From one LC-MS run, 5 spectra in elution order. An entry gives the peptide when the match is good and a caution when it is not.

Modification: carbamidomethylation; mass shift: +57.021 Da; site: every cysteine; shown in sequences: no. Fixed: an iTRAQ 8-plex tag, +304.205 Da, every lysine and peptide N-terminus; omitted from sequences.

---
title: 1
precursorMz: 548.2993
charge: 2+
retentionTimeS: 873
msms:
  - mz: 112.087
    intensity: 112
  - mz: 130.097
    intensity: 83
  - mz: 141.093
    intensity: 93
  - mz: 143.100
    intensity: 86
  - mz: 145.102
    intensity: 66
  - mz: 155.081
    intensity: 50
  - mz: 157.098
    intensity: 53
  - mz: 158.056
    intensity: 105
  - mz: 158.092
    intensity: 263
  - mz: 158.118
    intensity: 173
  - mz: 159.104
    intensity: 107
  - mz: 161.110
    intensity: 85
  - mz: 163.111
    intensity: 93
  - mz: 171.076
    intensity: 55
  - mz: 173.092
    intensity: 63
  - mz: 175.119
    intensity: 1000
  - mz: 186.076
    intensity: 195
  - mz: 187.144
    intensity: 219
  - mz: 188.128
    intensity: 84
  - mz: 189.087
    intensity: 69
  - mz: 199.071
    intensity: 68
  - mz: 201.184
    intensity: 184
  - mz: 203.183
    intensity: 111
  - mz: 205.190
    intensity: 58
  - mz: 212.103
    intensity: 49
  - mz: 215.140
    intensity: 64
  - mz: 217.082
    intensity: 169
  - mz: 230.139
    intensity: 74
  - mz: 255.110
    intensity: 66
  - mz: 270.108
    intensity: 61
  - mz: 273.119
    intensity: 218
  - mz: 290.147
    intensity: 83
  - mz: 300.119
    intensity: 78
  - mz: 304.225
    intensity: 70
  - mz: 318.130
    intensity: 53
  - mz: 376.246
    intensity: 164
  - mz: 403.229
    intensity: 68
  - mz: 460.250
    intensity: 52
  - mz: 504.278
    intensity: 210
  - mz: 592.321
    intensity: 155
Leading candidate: ATDTLDR
Probability: 90%
Modifications: only the fixed ones
Molecular formula: C38[13C]7H78N13[15N]O17
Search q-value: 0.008
Interpreted peaks: imm(R-NH3) 112.087 | y1-NH3 158.092 | y1 175.119 | internal-TL-CO 187.144 | internal-TD-CO 189.087 | internal-TD-H2O 199.071 | internal-TL 215.140 | internal-TD 217.082 | y2-NH3 273.119 | y2 290.147 | internal-TDT-H2O 300.119 | internal-TDT 318.130 | b1 376.246 | y3 403.229 | y4 504.278 | b3 592.321

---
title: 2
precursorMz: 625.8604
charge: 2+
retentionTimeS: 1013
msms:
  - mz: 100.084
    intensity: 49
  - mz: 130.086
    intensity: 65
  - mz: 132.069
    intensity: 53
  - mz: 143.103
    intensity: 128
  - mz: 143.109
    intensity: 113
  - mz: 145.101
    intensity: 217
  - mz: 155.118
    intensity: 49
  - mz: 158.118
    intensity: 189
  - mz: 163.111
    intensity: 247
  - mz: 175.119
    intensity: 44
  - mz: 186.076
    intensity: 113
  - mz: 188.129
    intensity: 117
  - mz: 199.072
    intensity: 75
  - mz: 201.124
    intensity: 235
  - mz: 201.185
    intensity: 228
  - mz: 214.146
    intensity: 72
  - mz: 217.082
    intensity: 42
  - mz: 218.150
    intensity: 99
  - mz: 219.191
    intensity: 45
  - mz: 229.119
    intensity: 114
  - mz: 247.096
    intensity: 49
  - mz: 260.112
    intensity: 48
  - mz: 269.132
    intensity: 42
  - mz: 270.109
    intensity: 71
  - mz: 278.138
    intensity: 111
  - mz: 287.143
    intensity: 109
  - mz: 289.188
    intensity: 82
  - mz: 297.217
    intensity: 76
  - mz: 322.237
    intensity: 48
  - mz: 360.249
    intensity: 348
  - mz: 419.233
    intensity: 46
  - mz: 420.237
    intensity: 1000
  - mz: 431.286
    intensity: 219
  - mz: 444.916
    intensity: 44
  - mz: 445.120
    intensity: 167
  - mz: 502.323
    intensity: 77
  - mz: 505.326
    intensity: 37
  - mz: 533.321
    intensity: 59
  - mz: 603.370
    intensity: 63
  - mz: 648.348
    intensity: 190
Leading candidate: DLVVTPM(ox)R
Probability: 50%
Interpreted peaks: y1 175.119 | b1 420.237 | a2 505.326 | b2 533.321

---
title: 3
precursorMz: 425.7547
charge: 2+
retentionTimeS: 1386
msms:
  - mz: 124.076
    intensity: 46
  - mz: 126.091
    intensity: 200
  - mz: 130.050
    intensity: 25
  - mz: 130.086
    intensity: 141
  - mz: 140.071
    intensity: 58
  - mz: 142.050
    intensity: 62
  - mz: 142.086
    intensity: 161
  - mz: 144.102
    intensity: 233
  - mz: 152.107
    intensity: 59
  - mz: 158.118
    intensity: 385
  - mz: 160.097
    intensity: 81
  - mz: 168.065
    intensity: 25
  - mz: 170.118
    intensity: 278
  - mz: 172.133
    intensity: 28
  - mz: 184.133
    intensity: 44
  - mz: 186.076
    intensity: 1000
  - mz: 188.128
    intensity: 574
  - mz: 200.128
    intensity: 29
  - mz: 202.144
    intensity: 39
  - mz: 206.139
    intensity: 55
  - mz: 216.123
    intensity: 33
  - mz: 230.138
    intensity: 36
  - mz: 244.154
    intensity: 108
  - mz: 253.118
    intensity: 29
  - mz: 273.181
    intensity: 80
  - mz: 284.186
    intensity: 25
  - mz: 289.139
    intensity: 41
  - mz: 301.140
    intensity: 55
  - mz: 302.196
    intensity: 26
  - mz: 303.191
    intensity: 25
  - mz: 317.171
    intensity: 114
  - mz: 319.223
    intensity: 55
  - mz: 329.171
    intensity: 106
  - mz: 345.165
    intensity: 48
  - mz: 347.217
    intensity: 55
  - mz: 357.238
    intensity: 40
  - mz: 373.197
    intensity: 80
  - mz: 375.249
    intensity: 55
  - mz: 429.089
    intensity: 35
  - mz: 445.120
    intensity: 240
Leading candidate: unknown

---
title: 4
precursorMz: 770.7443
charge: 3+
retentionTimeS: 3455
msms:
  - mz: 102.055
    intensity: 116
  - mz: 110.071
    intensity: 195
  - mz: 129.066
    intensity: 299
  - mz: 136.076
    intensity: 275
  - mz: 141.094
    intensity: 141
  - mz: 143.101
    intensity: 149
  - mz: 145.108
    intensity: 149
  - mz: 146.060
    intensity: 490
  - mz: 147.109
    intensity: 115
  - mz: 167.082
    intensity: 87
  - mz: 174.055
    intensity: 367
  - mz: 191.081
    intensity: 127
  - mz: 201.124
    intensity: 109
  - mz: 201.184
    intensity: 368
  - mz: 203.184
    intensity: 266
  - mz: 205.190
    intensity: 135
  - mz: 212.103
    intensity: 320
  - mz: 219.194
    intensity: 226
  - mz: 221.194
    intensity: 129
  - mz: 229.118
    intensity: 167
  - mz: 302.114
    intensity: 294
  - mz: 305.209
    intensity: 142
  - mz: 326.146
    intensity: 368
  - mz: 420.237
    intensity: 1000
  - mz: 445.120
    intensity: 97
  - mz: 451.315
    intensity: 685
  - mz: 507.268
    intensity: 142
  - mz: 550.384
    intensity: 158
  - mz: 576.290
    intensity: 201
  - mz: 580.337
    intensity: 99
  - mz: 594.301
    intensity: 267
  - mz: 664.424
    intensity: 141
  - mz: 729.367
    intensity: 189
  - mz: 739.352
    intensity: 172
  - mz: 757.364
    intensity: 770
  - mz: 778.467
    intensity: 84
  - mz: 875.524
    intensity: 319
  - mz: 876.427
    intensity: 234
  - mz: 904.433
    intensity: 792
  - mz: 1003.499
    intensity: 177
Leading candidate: unknown

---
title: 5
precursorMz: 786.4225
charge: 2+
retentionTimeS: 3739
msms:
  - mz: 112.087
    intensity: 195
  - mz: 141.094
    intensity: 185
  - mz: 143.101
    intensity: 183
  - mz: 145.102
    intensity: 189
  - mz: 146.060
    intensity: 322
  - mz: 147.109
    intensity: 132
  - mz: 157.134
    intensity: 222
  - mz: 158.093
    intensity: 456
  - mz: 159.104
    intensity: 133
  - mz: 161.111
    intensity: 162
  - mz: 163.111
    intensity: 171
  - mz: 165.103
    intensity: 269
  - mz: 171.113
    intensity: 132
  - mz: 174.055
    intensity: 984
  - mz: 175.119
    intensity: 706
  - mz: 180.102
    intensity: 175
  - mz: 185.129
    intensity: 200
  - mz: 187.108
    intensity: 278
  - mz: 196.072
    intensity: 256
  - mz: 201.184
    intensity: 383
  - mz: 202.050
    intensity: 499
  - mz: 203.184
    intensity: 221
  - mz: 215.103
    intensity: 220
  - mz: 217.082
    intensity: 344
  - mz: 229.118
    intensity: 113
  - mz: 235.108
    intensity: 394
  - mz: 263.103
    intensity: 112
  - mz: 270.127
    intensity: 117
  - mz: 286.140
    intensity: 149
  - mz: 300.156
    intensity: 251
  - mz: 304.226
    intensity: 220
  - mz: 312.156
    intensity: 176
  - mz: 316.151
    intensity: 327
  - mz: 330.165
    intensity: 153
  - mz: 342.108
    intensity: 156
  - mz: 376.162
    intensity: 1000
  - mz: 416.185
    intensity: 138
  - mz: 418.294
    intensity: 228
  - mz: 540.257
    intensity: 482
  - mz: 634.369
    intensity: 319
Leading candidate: TLDVPSSQQHR
Probability: 60%
Close rivals: LERDLEEAHR (10%)
The evidence is split between these peptides.
Interpreted peaks (best match): imm(R-NH3) 112.087 | y1-NH3 158.093 | y1 175.119 | b3 634.369

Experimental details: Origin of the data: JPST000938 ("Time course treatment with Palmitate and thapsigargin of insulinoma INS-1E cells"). Sample source (organism): Rattus rattus. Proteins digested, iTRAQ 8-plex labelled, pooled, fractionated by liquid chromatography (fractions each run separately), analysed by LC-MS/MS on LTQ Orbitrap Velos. Protease for the digest: trypsin. Mass spectrometer: LTQ Orbitrap Velos. Fragmentation method: HCD.